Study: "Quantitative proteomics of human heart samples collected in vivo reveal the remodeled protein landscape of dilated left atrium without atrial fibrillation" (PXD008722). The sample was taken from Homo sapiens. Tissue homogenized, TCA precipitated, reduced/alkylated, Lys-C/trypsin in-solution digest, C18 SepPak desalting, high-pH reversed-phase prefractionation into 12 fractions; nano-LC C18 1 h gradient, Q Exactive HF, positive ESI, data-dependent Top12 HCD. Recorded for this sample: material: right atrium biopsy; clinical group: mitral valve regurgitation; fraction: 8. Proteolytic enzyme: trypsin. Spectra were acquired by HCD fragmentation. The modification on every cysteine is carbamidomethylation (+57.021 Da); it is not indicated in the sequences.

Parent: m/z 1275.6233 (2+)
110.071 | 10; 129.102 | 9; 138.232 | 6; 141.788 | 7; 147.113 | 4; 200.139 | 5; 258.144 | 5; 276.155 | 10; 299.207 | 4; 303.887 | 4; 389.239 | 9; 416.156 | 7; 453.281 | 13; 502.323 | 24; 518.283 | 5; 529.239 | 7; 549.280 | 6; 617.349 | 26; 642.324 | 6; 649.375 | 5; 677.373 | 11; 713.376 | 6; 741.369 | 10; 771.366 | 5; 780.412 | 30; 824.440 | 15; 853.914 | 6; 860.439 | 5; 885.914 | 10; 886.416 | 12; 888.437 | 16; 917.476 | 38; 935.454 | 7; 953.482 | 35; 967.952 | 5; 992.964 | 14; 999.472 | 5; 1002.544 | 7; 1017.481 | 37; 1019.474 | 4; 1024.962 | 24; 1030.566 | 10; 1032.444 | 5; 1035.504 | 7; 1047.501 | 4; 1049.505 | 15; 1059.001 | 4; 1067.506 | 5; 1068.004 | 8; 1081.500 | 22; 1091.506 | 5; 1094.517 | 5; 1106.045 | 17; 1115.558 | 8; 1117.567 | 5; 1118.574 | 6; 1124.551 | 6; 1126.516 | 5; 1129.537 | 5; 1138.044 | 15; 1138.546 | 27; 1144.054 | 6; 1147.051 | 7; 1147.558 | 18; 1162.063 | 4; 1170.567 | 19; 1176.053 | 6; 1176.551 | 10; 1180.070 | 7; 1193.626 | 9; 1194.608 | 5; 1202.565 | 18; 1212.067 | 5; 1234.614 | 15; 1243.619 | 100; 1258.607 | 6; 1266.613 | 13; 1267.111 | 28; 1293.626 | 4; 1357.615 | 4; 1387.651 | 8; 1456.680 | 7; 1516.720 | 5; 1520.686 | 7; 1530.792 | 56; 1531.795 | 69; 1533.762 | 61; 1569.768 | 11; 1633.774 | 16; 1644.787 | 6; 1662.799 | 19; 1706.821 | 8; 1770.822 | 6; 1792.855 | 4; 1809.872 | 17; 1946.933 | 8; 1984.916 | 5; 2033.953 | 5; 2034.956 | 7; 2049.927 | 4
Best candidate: AKVAM(ox)SHFEPNEYIHYDLLEK (confidence 0.99)
Modifications: oxidation on M5
Chemical formula: C116H172N28O35S
Calculated monoisotopic mass: 2549.2261 Da
Cleavages seen: 16 of 20
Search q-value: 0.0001
From protein: Aconitate hydratase, mitochondrial (ACO2, Q99798)
Protein's organism: Homo sapiens
Measured neutral mass: 2549.232 Da
Ion assignments: 110.071 -> imm H, 129.102 -> y1-H2O+, 147.113 -> y1+, 200.139 -> b2+, 258.144 -> y2-H2O+, 276.155 -> y2+, 299.207 -> b3+, 389.239 -> y3+, 416.156 -> int. HYD, 453.281 -> b5-CH4SO+, 502.323 -> y4+, 529.239 -> int. IHYD, 617.349 -> y5+, 677.373 -> b7-CH4SO+, 713.376 -> a7+, 741.369 -> b7+, 780.412 -> y6+, 824.440 -> b8-CH4SO+, 860.439 -> a8+, 885.914 -> b15++, 886.416 -> b15++ isotope, 888.437 -> b8+, 917.476 -> y7+, 953.482 -> b9-CH4SO+, 999.472 -> b9-H2O+, 1017.481 -> b9+, 1024.962 -> b17++, 1081.500 -> b18++, 1094.517 -> y18-CH4SO++, 1126.516 -> y18++, 1129.537 -> b19-NH3++, 1138.044 -> b19++, 1138.546 -> b19++ isotope, 1144.054 -> y19-CH4SO++, 1176.053 -> y19++, 1176.551 -> y19++ isotope, 1193.626 -> y9+, 1202.565 -> b20++, 1243.619 -> parent-CH4SO++, 1266.613 -> parent-H2O++, 1267.111 -> parent-NH3++, 1293.626 -> b12-CH4SO+, 1357.615 -> b12+, 1456.680 -> b13-CH4SO+, 1516.720 -> y12-NH3+, 1520.686 -> b13+, 1533.762 -> y12+, 1569.768 -> b14-CH4SO+, 1633.774 -> b14+, 1644.787 -> y13-H2O+, 1662.799 -> y13+, 1706.821 -> b15-CH4SO+, 1770.822 -> b15+, 1792.855 -> y14-NH3+, 1809.872 -> y14+, 1946.933 -> y15+, 1984.916 -> b17-CH4SO+, 2033.953 -> y16+, 2034.956 -> y16+ isotope